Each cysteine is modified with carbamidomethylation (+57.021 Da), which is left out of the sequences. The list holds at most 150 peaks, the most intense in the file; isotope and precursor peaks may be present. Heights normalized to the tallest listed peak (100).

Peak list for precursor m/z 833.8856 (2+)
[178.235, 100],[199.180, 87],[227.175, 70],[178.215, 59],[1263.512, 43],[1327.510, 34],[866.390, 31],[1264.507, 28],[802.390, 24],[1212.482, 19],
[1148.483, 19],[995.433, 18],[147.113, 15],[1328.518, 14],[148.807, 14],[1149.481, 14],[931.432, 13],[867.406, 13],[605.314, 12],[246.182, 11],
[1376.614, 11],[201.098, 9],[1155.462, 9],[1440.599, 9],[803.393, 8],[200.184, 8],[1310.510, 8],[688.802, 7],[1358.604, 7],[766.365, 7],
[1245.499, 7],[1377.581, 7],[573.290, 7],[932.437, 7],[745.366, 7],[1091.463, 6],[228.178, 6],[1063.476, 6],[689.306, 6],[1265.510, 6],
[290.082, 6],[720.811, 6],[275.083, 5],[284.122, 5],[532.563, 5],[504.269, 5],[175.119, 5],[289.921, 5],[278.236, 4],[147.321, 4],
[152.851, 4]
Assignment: LLLDGCEGGM(ox)TEEVK
Reliability: high
Close rivals: nothing close
Modifications: oxidation on M10
Molecular formula: C68H115N17O27S2
Theoretical neutral mass: 1665.7590 Da
Share of listed intensity explained: 64%
Backbone bonds with an ion: 10 of 14
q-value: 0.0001
Precursor neutral mass: 1665.757 Da
Residues whose order the peaks leave open: G8-M10
Matched peaks:
147.113 → y1
199.180 → a2
200.184 → a2+i
227.175 → b2
228.178 → b2+i
246.182 → y2
290.082 → internal CE
504.269 → y4
605.314 → y5
688.802 → y13-CH4SO(2+)
689.306 → y13-CH4SO(2+)+i
720.811 → y13(2+)
802.390 → y8-CH4SO
803.393 → y8-CH4SO+i
866.390 → y8
931.432 → y9-CH4SO
932.437 → y9-CH4SO+i
995.433 → y9
1091.463 → y10-CH4SO
1148.483 → y11-CH4SO
1149.481 → y11-CH4SO+i
1155.462 → y10
1212.482 → y11
1263.512 → y12-CH4SO
1264.507 → y12-CH4SO+i
1265.510 → y12-CH4SO+2i
1327.510 → y12
1328.518 → y12+i
1440.599 → y13

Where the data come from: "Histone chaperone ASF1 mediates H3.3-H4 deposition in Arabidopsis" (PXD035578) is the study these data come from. The sample comes from Arabidopsis thaliana. For digestion, trypsin was used. MS/MS fragmentation: HCD.